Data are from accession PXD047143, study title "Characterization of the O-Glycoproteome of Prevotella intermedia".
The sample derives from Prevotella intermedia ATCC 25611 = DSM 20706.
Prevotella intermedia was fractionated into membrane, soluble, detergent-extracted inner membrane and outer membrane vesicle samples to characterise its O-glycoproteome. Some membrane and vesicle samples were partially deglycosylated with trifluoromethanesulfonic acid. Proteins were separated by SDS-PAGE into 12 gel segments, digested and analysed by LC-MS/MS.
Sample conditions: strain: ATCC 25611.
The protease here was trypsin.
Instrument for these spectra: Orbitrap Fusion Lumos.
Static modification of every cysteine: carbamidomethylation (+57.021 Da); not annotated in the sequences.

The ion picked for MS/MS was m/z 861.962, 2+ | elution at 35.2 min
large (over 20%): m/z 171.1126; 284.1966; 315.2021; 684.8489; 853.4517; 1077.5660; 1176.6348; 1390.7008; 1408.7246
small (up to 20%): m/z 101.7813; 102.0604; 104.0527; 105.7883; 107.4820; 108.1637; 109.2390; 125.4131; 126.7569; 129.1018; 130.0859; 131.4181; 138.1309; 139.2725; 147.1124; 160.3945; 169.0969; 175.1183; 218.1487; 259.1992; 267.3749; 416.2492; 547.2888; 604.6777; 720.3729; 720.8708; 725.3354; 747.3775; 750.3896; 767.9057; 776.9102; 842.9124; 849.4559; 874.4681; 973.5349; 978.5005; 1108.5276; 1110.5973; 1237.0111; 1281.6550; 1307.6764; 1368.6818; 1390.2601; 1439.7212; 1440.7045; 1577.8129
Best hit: GLLASGNHVEVVMTPAK
Chance of being right: 99%
Mods: none
Calculated monoisotopic mass: 1721.9134 Da
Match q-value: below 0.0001
Precursor neutral mass: 1721.909 Da
Interpreted peaks: 315.2021 = y3, 1176.6348 = b12, 853.4517 = prec-NH3++, 284.1966 = b3, 1077.5660 = b11, 684.8489 = y13++, 1408.7246 = b14, 171.1126 = b2, 1390.7008 = b14-H2O, 1439.7212 = y14, 874.4681 = y8, 147.1124 = y1, 767.9057 = y15-H2O++, 416.2492 = y4, 978.5005 = b10, 1368.6818 = y13, 1307.6764 = b13, 750.3896 = b8, 720.8708 = y14++ 13C, 218.1487 = y2, 776.9102 = y15++, 849.4559 = b9, 547.2888 = y5, 720.3729 = y14++, 973.5349 = y9, 129.1018 = y1-H2O, 1281.6550 = y12, 1110.5973 = y10, 169.0969 = int(PA), 130.0859 = y1-NH3, 104.0527 = M immonium